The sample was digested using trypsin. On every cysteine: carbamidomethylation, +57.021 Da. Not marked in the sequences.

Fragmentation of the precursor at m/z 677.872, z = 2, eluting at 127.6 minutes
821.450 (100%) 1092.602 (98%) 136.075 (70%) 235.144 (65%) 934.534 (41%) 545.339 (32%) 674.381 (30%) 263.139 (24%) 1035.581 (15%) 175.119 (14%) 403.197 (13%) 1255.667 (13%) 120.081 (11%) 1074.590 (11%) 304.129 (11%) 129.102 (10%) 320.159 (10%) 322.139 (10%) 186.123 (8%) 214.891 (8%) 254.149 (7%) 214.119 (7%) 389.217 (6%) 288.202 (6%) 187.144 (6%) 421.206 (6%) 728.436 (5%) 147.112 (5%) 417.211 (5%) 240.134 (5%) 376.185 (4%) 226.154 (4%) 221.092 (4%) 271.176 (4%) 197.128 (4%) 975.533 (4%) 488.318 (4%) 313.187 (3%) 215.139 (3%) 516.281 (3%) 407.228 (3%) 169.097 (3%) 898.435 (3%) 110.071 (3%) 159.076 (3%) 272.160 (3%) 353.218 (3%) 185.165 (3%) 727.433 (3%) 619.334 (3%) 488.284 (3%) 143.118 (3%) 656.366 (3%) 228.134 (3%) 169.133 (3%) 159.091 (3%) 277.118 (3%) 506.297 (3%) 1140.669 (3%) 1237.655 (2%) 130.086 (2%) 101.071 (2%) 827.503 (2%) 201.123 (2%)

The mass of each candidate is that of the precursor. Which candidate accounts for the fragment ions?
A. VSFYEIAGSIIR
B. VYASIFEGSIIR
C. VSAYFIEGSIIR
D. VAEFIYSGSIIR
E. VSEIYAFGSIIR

VYASIFEGSIIR, choice B. b and y ions with a match: 5 for A, 11 for B, 8 for C, 5 for D and 5 for E.

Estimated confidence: near certain, 99%
Peak identities: immonium F at 120.081, immonium Y at 136.075, internal AS at 159.076, y1 at 175.119, internal SI at 201.123, a2 at 235.144, internal ASI-H2O at 254.149, b2 at 263.139, y2-NH3 at 271.176, internal ASI at 272.160, internal FE at 277.118, y2 at 288.202, internal YAS-H2O at 304.129, internal YAS at 322.139, b4-H2O at 403.197, b4 at 421.206, y4 at 488.318, b5-H2O at 516.281, y5 at 545.339, y11-H2O++ at 619.334, y6-H2O at 656.366, y6 at 674.381, y7 at 821.450, y8 at 934.534, y10-H2O at 1074.590, y10 at 1092.602, y11-H2O at 1237.655, y11 at 1255.667